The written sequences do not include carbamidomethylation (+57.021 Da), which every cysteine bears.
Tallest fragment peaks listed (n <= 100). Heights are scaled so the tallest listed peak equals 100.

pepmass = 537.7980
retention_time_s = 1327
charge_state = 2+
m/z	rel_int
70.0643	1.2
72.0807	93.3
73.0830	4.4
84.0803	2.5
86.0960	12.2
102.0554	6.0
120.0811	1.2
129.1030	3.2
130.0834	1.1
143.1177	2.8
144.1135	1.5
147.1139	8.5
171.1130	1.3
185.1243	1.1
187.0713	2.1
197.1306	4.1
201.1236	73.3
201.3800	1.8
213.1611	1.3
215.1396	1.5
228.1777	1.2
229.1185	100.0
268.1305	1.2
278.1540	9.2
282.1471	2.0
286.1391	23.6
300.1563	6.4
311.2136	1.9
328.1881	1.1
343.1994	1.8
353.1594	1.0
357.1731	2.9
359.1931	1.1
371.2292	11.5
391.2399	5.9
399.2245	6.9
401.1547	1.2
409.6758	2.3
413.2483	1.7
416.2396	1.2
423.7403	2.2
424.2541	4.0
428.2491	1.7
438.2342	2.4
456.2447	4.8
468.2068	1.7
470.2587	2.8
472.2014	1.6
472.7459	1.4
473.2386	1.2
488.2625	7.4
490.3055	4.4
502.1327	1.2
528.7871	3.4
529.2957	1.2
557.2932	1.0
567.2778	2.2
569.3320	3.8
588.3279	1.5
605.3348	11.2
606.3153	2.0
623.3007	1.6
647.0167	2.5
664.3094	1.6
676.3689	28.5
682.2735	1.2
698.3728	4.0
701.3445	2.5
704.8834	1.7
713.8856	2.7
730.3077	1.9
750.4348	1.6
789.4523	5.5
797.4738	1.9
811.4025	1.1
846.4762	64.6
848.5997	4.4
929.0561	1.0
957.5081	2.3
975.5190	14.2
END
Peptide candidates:
1. VEGLADVIMK	99%
Modified residues: none; Calculated mass: 1073.5791 Da; Precursor error: +2.2 ppm; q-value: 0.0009; Precursor neutral mass: 1073.581 Da; Stretches of unproven order: none
Identified fragments:
147.11: y1
278.15: y2
391.24: y3
490.31: y4
605.33: y5
676.37: y6
789.45: y7
846.48: y8
423.74: y8^2
975.52: y9
488.26: y9^2
229.12: b2
286.14: b3
399.22: b4
470.26: b5
129.10: y1-H2O
957.51: y9-H2O
268.13: b3-H2O
567.28: b6-H2O
201.12: a2
371.23: a4
528.79: precursor-H2O^2
143.12: internal GL-CO
171.11: internal GL
187.07: internal EG
213.16: internal VI
282.15: internal EGL-H2O
300.16: internal EGL
328.19: internal DVI
72.08: imm(V)
84.08: imm(K-NH3)
86.10: imm(L/I)
102.06: imm(E)
73.08: imm(V) M+1

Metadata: Protease used: trypsin. The method of fragmentation was CID.